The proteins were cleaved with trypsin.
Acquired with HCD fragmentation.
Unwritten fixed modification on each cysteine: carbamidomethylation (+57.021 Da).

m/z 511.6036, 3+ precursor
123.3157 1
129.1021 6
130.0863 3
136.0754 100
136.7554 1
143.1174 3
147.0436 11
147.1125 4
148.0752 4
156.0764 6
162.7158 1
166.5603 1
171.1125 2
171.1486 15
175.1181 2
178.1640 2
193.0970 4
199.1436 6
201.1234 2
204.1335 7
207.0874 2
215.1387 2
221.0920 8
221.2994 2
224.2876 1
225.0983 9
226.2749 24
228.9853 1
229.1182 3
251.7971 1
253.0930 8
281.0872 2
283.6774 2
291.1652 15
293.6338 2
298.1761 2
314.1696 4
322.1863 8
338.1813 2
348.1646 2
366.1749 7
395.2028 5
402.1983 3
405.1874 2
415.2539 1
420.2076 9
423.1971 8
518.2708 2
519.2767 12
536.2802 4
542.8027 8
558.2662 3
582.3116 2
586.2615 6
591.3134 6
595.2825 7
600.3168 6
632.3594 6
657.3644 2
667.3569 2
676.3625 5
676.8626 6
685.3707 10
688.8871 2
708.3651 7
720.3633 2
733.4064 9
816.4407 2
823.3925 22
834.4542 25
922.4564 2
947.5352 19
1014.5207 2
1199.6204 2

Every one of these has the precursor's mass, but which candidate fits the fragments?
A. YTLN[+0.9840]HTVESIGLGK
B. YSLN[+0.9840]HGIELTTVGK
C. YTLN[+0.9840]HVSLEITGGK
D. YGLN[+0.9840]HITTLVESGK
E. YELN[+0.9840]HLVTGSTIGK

(D)
The counts of b and y ions that match are 4 for A, 3 for B, 3 for C, 17 for D and 4 for E.

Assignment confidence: 99%
Assigned peaks: 129.10: y1-H2O, 130.09: y1-NH3, 136.08: imm(Y), 143.12: int. GL-CO, 147.11: y1, 171.11: int. GL, 193.10: a2, 201.12: int. LN[+0.9840]-CO, 204.13: y2, 215.14: int. IT, 221.09: b2, 225.10: int. N[+0.9840]H-CO, 229.12: int. LN[+0.9840], 253.09: int. N[+0.9840]H, 291.17: y3, 293.63: b5++, 366.17: int. LN[+0.9840]H, 402.20: y4-H2O, 415.25: int. TTLV, 420.21: y4, 423.20: int. GLN[+0.9840]H, 519.28: y5, 542.80: y10++, 558.27: a5, 586.26: b5, 591.31: y11-H2O++, 600.32: y11++, 632.36: y6, 676.36: y13-H2O++, 676.86: y13-H2O++ M+1, 685.37: y13++, 733.41: y7, 816.44: y8-H2O, 834.45: y8, 947.54: y9, 1014.52: b9, 1199.62: y11